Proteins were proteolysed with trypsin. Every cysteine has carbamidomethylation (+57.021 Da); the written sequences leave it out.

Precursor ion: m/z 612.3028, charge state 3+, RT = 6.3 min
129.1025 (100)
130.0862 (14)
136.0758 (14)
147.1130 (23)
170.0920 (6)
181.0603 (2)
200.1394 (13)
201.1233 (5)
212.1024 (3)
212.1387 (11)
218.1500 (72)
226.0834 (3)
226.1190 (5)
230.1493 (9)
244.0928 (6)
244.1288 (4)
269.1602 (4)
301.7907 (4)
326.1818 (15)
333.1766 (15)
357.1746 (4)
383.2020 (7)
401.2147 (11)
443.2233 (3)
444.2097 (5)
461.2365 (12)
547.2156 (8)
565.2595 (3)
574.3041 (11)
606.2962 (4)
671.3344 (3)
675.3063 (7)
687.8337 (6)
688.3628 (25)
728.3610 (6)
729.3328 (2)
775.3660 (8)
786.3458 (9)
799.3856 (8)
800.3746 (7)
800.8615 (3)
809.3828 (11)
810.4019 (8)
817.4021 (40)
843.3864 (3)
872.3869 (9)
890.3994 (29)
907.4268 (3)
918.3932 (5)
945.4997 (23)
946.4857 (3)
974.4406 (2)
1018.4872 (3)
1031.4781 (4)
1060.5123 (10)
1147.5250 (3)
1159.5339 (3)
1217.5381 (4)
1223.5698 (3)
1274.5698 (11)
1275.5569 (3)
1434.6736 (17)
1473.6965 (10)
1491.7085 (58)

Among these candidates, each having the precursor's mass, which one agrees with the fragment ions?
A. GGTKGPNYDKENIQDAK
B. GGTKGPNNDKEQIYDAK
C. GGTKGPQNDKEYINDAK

Option: A; peptide: GGTKGPNYDKENIQDAK. How many b and y ions match? 19 for A, 9 for B and 8 for C.

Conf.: very strong
What each peak is: 147.1130 -> y1; 218.1500 -> y2; 333.1766 -> y3; 461.2365 -> y4; 688.3628 -> y6; 817.4021 -> y7; 945.4997 -> y8; 1060.5123 -> y9; 1223.5698 -> y10; 1434.6736 -> y12; 1491.7085 -> y13; 810.4019 -> y14++; 401.2147 -> b5; 775.3660 -> b8; 890.3994 -> b9; 1018.4872 -> b10; 1147.5250 -> b11; 687.8337 -> b13++; 809.3828 -> b15++; 129.1025 -> y1-H2O; 130.0862 -> y1-NH3; 200.1394 -> y2-H2O; 201.1233 -> y2-NH3; 443.2233 -> y4-H2O; 444.2097 -> y4-NH3; 671.3344 -> y6-NH3; 799.3856 -> y7-H2O; 800.3746 -> y7-NH3; 1473.6965 -> y13-H2O; 326.1818 -> b4-H2O; 383.2020 -> b5-H2O; 872.3869 -> b9-H2O; 565.2595 -> b11-H2O++; 800.8615 -> b15-NH3++; 606.2962 -> p-H2O+++; 212.1024 -> PN internal; 212.1387 -> TK-H2O internal; 226.0834 -> EN-H2O internal; 230.1493 -> TK internal; 244.0928 -> EN internal; 244.1288 -> DK internal; 357.1746 -> ENI internal; 136.0758 -> Imm-Y